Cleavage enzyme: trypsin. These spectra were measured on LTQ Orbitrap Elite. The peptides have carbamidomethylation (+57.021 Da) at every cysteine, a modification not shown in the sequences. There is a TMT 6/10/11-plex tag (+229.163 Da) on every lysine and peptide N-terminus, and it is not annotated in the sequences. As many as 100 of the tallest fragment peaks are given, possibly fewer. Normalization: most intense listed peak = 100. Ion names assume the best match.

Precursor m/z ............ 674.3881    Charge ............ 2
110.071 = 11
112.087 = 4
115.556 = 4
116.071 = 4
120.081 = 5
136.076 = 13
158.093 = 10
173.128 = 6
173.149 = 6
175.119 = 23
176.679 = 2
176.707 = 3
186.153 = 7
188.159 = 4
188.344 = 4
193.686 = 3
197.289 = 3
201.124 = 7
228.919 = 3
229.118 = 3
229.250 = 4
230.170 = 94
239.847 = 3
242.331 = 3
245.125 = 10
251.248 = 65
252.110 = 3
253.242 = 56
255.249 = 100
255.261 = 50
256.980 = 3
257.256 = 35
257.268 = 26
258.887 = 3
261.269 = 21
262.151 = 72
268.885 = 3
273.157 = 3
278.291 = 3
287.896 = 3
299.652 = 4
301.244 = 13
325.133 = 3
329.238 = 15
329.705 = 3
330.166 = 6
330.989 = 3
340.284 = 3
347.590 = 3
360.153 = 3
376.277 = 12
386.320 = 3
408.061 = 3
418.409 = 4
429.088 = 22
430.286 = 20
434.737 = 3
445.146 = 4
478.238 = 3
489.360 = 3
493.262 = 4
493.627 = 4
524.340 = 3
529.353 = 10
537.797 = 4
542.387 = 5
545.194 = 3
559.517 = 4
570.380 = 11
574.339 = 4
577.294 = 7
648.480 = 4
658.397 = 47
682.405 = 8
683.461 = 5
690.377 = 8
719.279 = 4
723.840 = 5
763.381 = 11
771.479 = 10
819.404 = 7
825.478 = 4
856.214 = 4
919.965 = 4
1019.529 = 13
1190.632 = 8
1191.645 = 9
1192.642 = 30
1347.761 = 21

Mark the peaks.
112.09 (immonium R-17), 158.09 (y1-17), 175.12 (y1), 230.17 (intact tag), 245.13 (y2-17), 262.15 (y2), 301.24 (a1), 329.24 (b1), 330.17 (int TVE), 360.15 (y3-17), 430.29 (b2), 529.35 (b3), 577.29 (y5), 658.40 (b4), 690.38 (y6), 771.48 (b5), 1019.53 (y9), 1347.76 (parent)

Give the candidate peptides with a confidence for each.
VTVEILSDSR (99%)

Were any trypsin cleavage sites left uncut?
No missed cleavages.

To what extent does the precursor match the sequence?
The mass error is +0.6 ppm, as the calculated m/z is 674.3877.

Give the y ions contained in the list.
y1, y2, y5, y6 and y9.